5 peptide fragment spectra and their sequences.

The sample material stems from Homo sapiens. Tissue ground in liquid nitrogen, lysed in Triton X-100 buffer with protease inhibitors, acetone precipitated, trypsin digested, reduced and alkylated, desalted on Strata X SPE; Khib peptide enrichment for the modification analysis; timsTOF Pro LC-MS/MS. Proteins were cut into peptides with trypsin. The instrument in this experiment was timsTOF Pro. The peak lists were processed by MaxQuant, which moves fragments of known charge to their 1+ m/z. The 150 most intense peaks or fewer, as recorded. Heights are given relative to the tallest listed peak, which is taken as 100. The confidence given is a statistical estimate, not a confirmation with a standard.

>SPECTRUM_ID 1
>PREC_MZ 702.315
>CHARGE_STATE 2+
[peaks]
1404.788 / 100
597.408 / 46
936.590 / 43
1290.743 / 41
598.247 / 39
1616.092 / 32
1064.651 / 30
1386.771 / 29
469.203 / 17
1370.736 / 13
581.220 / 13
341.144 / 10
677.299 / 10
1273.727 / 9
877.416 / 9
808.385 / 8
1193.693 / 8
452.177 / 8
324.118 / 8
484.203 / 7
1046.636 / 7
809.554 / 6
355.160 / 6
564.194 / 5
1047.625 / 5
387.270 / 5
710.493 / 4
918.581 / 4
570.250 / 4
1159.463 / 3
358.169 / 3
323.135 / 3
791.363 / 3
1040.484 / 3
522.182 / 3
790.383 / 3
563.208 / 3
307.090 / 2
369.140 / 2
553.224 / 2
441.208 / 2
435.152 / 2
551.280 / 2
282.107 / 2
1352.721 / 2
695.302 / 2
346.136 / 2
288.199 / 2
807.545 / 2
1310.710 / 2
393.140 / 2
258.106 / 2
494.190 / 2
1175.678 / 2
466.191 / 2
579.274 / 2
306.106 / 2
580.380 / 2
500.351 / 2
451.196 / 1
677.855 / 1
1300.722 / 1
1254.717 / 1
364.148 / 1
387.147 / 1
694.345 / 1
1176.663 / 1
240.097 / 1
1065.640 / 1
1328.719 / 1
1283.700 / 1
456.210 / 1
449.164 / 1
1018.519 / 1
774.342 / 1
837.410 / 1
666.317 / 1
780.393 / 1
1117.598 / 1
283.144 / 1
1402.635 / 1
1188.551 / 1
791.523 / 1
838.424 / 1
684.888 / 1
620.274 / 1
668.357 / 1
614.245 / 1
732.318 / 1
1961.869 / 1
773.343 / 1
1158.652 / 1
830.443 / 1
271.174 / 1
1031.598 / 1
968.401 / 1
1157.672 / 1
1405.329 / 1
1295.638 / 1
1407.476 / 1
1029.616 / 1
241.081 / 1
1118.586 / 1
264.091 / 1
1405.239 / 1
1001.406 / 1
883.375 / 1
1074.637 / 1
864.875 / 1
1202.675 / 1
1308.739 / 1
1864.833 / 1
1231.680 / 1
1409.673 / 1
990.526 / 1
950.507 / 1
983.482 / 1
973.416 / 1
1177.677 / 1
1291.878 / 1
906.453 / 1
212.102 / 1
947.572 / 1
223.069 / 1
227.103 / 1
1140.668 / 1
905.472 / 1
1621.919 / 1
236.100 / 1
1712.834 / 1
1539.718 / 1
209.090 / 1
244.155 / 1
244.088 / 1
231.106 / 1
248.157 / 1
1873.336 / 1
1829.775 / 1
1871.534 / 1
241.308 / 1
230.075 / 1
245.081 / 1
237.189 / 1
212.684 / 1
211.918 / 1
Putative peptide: DTFYSIGDSWGR (prob. 0.90)
Monoisotopic mass: 1402.6153 Da | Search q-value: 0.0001 | Order taken from the database: D1-F3, D8-R12
Peak labels:
346.136: b3-H2O+
364.148: b3+
614.245: b5+
620.274: y5+
677.299: y6+
790.383: y7+
877.416: y8+
968.401: b9-H2O+
1040.484: y9+

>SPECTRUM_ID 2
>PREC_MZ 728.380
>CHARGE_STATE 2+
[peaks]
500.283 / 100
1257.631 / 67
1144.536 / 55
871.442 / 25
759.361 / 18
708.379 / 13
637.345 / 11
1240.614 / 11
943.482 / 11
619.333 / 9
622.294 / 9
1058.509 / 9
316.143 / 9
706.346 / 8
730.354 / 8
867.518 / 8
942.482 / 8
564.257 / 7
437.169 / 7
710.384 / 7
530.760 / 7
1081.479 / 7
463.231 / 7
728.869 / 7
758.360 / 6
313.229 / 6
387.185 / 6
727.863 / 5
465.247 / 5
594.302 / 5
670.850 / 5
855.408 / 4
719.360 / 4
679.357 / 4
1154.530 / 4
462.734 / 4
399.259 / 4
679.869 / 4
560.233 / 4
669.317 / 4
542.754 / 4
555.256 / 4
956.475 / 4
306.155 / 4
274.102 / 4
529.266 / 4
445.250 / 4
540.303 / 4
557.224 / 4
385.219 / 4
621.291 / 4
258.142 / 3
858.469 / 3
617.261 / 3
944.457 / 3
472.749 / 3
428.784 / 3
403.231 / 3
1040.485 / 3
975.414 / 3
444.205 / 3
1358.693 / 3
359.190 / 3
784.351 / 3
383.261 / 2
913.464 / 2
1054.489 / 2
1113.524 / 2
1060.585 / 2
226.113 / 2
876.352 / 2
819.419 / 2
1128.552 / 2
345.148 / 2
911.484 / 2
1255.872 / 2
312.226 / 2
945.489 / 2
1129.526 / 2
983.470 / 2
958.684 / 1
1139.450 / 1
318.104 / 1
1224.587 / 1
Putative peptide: VVLSDAYAHPQQK (prob. 0.99)
Monoisotopic mass: 1454.7518 Da | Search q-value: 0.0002 | Order taken from the database: Q11-K13
Peak labels:
258.142: y2-NH3+
274.102: int(SDA)
306.155: int(AHP)
312.226: b3+
385.219: y3-H2O+
387.185: int(LSDA)
399.259: b4+
403.231: y3+
437.169: int(SDAY)
463.231: y8-NH3++
500.283: y4+
529.266: y9++
564.257: y10-NH3++
637.345: y5+
708.379: y6+
819.419: b8+
871.442: y7+
942.482: y8+
956.475: b9+
1040.485: y9-NH3+
1144.536: y10+
1240.614: y11-NH3+
1257.631: y11+

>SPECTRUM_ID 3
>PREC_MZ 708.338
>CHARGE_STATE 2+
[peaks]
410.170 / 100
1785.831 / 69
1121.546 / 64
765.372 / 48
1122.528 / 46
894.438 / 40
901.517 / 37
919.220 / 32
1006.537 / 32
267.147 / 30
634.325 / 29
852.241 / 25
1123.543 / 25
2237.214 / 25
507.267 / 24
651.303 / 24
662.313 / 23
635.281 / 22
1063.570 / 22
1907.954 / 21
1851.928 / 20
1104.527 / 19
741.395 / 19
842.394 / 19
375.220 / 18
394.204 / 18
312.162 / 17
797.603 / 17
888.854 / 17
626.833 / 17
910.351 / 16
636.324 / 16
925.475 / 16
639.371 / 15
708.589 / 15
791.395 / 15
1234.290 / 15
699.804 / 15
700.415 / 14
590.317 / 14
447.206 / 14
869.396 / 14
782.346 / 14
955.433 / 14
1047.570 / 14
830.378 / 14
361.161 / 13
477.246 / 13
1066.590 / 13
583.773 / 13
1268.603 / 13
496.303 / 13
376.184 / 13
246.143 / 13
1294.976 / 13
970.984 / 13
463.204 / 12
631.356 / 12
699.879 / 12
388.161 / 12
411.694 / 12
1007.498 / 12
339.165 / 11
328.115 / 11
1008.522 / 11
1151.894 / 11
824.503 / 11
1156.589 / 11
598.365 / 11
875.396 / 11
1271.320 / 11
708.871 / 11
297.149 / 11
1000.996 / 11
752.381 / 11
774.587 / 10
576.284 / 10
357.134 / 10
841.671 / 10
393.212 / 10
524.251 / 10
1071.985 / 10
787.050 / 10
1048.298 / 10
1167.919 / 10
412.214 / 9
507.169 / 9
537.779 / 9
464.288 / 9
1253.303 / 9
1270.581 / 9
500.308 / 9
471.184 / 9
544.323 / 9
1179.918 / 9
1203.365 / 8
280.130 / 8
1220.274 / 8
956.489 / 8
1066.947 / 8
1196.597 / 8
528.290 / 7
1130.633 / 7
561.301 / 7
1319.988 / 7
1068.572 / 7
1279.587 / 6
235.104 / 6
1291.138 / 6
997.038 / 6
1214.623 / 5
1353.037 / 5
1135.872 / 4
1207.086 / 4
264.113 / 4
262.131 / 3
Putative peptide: FFDLQMQMLDK (prob. 0.99)
Monoisotopic mass: 1414.6625 Da | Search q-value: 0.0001 | Order taken from the database: Q7-M8, L9-K11
Peak labels:
267.147: a2+
375.220: y3+
376.184: int(FDL)
388.161: int(QMQ)
410.170: b3+
447.206: y7++
634.325: y5+
651.303: b5+
765.372: y6+
782.346: b6+
875.396: y7-H2O+
1104.527: y9-NH3+
1121.546: y9+
1268.603: y10+

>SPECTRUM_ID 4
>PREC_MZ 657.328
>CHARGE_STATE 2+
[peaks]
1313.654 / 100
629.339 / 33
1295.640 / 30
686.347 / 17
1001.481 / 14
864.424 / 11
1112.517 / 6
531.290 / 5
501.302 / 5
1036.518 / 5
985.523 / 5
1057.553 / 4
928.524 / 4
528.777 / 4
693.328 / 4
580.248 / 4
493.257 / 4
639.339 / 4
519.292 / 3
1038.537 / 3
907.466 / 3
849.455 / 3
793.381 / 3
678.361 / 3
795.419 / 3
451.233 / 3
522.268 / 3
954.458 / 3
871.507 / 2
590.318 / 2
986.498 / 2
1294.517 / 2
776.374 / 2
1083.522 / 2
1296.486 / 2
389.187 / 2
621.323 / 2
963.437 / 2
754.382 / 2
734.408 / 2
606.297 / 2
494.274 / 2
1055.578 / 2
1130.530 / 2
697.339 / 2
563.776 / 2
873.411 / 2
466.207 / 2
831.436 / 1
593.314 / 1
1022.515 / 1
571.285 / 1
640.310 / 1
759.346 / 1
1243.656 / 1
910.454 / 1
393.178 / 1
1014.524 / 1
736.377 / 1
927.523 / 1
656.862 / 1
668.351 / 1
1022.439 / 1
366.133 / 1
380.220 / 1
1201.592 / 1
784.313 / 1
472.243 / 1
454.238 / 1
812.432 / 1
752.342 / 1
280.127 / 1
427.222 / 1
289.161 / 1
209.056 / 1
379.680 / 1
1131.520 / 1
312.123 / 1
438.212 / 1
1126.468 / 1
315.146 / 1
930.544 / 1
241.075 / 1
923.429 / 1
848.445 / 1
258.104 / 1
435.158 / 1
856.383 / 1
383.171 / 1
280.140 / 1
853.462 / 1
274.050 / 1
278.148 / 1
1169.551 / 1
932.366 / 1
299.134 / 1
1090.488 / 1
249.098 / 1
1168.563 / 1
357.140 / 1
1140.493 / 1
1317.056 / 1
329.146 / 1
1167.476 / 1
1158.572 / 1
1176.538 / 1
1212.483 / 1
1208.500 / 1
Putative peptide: EQAHNLTIEMK (prob. 0.90)
Monoisotopic mass: 1312.6445 Da | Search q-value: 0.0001 | Order taken from the database: E1-Q2, T7-I8, M10-K11
Peak labels:
258.104: b2+
278.148: y2+
312.123: b3-NH3+
329.146: b3+
389.187: y3-H2O+
438.212: a4+
454.238: b8++
466.207: b4+
493.257: y8++
528.777: y9++
580.248: b5+
621.323: y5+
693.328: b6+
734.408: y6+
776.374: b7-H2O+
831.436: y7-NH3+
848.445: y7+
907.466: b8+
985.523: y8+
1036.518: b9+
1038.537: y9-H2O+
1313.654: precursor+

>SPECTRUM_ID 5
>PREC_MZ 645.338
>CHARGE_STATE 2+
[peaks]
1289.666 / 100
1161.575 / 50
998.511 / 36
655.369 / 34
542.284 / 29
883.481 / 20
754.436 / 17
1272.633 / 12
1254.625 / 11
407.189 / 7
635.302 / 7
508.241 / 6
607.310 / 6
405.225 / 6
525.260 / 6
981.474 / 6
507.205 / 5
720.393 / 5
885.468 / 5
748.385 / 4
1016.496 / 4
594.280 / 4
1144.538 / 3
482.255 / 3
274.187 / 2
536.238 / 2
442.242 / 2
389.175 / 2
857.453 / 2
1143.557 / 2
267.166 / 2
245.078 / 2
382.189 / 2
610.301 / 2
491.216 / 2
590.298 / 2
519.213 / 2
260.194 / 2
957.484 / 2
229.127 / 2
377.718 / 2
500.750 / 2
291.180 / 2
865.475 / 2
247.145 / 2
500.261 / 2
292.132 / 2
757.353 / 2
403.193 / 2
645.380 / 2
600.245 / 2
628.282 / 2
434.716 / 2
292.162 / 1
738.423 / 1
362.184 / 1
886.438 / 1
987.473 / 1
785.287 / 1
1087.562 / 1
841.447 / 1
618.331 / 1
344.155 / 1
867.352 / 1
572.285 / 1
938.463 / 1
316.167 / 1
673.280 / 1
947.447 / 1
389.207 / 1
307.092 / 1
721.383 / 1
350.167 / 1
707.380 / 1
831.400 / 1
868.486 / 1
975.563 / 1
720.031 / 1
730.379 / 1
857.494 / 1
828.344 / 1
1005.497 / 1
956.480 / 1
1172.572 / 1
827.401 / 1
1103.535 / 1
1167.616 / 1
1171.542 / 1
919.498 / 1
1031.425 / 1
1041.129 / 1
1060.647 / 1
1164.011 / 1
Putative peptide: KYDEVLHMVR (prob. 0.99)
Monoisotopic mass: 1288.6598 Da | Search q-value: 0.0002 | Order taken from the database: V9-R10
Peak labels:
245.078: int(DE)
274.187: y2+
292.162: b2+
377.718: y6++
382.189: int(LHM)
389.175: b3-H2O+
405.225: y3+
407.189: b3+
434.716: b7-NH3++
442.242: y7++
507.205: int(YDEV)
508.241: a4+
519.213: b4-NH3+
525.260: y4-NH3+
536.238: b4+
542.284: y4+
572.285: y9-H2O++
607.310: a5+
635.302: b5+
655.369: y5+
720.393: a6+
730.379: b6-H2O+
748.385: b6+
754.436: y6+
865.475: y7-H2O+
883.481: y7+
981.474: y8-NH3+
998.511: y8+
1016.496: b8+
1143.557: y9-H2O+
1144.538: y9-NH3+
1161.575: y9+
1289.666: precursor+